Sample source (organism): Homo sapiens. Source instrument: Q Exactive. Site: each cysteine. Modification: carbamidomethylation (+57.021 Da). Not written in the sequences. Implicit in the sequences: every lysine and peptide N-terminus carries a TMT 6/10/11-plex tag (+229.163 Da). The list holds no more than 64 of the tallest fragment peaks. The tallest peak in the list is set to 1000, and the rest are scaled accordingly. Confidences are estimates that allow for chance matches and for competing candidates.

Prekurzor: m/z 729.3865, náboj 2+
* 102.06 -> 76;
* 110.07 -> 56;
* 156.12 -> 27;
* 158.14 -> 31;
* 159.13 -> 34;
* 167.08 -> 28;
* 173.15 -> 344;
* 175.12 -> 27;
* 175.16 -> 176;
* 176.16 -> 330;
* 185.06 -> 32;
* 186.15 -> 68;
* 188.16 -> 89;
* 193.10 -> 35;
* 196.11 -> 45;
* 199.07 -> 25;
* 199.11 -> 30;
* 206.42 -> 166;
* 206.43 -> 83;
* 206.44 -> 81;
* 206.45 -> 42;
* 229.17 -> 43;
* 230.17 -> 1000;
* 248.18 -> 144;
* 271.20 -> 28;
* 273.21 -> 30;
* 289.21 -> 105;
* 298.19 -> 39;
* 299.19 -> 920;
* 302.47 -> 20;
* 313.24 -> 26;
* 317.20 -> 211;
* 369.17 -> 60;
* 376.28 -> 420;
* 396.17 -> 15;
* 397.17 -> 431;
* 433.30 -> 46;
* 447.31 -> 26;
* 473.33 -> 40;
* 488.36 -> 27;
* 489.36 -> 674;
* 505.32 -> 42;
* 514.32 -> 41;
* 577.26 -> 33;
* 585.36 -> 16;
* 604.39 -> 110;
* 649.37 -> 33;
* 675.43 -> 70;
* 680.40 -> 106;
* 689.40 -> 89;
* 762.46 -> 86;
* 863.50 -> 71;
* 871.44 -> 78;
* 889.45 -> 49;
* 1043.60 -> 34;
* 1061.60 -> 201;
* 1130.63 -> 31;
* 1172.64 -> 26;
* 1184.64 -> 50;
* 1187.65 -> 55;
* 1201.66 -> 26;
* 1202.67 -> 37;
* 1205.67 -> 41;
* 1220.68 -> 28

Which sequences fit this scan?
S(+79.97)PTTSADLK
ID confidence: 0.99

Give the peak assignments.
- 230.17: cleaved tag
- 369.17: a1
- 376.28: y1
- 397.17: b1
- 489.36: y2
- 577.26: b3-H2O
- 604.39: y3
- 675.43: y4
- 680.40: parent-H3PO4++
- 762.46: y5
- 863.50: y6
- 871.44: b7-H3PO4
- 1043.60: y8-H2O
- 1061.60: y8

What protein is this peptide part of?
Breast carcinoma-amplified sequence 1 (BCAS1, O75363), residues 314 to 322.